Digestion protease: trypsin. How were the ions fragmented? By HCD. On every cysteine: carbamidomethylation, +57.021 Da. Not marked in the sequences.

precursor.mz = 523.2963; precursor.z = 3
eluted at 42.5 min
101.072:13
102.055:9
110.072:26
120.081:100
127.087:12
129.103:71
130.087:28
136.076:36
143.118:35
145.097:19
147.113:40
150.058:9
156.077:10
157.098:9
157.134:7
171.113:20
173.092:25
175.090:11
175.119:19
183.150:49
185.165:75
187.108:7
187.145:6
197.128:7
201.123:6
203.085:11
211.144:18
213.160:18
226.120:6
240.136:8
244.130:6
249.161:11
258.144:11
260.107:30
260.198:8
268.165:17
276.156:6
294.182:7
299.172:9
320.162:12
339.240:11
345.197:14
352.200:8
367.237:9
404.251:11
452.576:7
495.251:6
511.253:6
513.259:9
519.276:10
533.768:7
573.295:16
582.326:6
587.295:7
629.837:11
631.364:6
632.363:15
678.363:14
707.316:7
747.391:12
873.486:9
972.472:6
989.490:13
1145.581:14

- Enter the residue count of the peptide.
  A total of 14 residues.

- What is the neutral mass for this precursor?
  In daltons, 1566.867, from (m/z − 1.00728) × 3.

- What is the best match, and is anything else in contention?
  LVPLGVNQDLDKEK
Certainty: 99%
Alternatives: none found

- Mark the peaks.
  Q immonium (101.072) | E immonium (102.055) | y1-H2O (129.103) | y1-NH3 (130.087) | y1 (147.113) | a2 (185.165) | b2 (213.160) | y2-H2O (258.144) | int. PLG (268.165) | y2 (276.156) | int. VPLG (367.237) | y3 (404.251) | y12³⁺ (452.576) | y8²⁺ (495.251) | y4 (519.276) | y10²⁺ (573.295) | y11²⁺ (629.837) | y5 (632.363) | y12²⁺ (678.363) | y6 (747.391) | y8-NH3 (972.472) | y8 (989.490) | y10 (1145.581)